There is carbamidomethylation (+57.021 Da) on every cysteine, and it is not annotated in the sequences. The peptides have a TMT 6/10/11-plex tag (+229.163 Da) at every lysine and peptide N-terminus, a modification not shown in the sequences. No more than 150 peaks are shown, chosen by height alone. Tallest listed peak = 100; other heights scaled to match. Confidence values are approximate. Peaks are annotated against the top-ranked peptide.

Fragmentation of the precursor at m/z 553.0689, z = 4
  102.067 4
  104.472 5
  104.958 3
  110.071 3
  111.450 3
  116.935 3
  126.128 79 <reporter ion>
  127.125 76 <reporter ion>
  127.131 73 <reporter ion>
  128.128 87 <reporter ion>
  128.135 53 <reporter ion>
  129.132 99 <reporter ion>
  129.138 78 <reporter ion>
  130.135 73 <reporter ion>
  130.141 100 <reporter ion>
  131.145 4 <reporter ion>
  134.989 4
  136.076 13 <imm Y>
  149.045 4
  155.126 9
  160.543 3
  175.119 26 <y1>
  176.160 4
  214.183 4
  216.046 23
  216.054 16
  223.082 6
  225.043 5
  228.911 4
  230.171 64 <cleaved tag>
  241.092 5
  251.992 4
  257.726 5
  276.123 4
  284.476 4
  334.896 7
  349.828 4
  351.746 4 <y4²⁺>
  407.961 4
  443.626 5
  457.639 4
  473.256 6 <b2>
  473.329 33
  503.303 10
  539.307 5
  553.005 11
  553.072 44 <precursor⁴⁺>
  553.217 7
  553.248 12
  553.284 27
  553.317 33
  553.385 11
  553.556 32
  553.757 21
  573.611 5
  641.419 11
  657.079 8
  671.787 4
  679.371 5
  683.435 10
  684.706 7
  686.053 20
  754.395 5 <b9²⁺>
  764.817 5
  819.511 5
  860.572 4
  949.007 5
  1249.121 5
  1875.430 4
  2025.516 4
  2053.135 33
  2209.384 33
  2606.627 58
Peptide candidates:
  ENYGQKEAEKVAR (confidence 90%)
Modified residues: only the fixed ones
Monoisotopic mass: 2208.2471 Da
Precursor error: -0.3 ppm
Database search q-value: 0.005
Organism: Homo sapiens

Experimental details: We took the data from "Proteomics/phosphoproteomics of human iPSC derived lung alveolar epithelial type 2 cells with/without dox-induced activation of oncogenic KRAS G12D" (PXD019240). The sample derives from Homo sapiens. The sample: strain: iPSC line with NKX2-1 GFP and SFTPC tdTomato reporters; material: iPSC-derived alveolar epithelial type 2 cells; genotype: doxycycline-inducible KRAS G12D in AAVS1; extract: whole proteome; tmt mix: doxycycline vs vehicle. Digest: trypsin. Data were collected on Q Exactive HF-X. Processing: isotope clusters collapsed and converted to charge 1; other peaks left as measured.